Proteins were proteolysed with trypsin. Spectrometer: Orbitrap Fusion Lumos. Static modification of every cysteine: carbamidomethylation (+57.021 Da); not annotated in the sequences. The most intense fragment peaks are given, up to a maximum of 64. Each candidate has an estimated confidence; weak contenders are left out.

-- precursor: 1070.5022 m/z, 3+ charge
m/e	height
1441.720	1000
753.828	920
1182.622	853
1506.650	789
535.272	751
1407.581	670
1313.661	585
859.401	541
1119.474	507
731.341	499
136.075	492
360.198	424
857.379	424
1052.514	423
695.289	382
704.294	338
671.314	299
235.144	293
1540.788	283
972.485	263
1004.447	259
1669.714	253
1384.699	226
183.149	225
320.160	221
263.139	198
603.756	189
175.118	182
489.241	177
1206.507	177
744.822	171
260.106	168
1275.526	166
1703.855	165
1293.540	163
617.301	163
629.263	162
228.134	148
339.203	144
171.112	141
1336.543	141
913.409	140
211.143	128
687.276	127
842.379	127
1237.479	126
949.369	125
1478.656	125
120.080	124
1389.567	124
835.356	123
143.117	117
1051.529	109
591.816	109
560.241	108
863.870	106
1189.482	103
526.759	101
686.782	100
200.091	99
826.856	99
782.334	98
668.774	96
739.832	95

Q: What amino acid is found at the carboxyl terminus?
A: Arginine, R.

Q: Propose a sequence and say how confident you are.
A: AVFSHEGEFDSSNVYVGAMIPLQNQEGQR
How sure: 99%

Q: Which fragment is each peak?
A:
120.080	imm. F
136.075	imm. Y
143.117	a2
171.112	b2
175.118	y1
183.149	int. IP-CO
211.143	int. IP
228.134	int. VGA
235.144	int. VY-CO
260.106	int. GAM
263.139	int. VY
320.160	int. YVG
339.203	int. PLQ
360.198	y3
489.241	y4
526.759	y9-NH3²⁺
535.272	y9²⁺
560.241	b10²⁺
591.816	y10²⁺
603.756	b11²⁺
617.301	y5
671.314	b6
695.289	b13-H2O²⁺
704.294	b13²⁺
731.341	y6
744.822	b14-H2O²⁺
753.828	b14²⁺
835.356	b15²⁺
842.379	y7-NH3
857.379	b8
859.401	y7
913.409	b17²⁺
972.485	y8
1004.447	b9
1051.529	y9-H2O
1052.514	y9-NH3
1119.474	b10
1182.622	y10
1206.507	b11
1275.526	b12-H2O
1293.540	b12
1313.661	y11
1384.699	y12
1389.567	b13-H2O
1407.581	b13
1441.720	y13
1478.656	a14
1506.650	b14
1540.788	y14
1669.714	b15
1703.855	y15

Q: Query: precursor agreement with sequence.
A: Error -1.1 ppm vs. calculated m/z 1070.5034.